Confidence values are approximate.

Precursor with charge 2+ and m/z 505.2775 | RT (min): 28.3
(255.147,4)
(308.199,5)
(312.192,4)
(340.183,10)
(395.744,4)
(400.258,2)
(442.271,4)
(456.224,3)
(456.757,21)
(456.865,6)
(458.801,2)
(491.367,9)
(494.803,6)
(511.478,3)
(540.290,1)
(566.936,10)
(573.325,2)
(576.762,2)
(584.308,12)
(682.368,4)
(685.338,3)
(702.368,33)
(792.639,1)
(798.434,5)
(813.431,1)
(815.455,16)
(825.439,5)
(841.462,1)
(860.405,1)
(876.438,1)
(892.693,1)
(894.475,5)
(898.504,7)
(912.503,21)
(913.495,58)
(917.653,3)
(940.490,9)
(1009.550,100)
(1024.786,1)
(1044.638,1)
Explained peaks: 573.325 -> y5, 702.368 -> y6, 815.455 -> y7, 912.503 -> y8, 456.757 -> y8²⁺, 308.199 -> b3, 255.147 -> y2-NH3, 685.338 -> y6-NH3, 798.434 -> y7-NH3
Hits:
1. PPLEMLGPR (very strong, 99%)
Mods: none; Formula: C45H76N12O12S; Theoretical neutral mass: 1008.5426 Da; Precursor mass error: -2.2 ppm; Explained intensity: 28%; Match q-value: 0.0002; Specificity: one end was not made by the enzyme

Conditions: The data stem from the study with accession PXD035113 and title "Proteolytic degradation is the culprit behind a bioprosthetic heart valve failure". Taxonomy: Homo sapiens. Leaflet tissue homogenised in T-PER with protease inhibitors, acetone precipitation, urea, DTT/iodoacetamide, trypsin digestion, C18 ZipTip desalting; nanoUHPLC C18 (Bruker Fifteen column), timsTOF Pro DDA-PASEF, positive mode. The protease used was trypsin.